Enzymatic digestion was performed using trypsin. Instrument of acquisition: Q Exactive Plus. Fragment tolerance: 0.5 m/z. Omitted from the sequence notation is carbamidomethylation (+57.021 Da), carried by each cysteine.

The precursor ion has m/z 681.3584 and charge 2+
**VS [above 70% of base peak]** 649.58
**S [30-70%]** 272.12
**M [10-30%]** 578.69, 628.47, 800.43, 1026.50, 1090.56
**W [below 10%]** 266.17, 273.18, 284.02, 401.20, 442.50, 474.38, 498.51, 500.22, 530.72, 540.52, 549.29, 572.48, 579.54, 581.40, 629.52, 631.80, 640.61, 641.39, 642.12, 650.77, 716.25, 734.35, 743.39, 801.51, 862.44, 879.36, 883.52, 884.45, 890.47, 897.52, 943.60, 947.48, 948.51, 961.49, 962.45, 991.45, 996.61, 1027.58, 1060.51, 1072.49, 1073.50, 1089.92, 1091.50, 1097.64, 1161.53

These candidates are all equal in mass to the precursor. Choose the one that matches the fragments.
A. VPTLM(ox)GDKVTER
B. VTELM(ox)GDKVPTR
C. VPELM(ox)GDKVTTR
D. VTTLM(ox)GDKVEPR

Best fit: D
Matched b and y ions: 1 for A, 4 for B, 1 for C and 17 for D.

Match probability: 99%
Peak assignments: y2 = 272.12, b10 = 1090.56, y5 = 628.47, y7 = 800.43, y8 = 947.48, b10 iso1 = 1091.50, y11(2+) = 631.80, y10(2+) = 581.40, y4 = 500.22, y7 iso1 = 801.51, y3 = 401.20, y9(2+) = 530.72, b9 = 961.49, y5 iso1 = 629.52, y8 iso1 = 948.51, b10-H2O = 1072.49, b3-H2O = 284.02, b7 = 734.35, b9 iso1 = 962.45, b8 = 862.44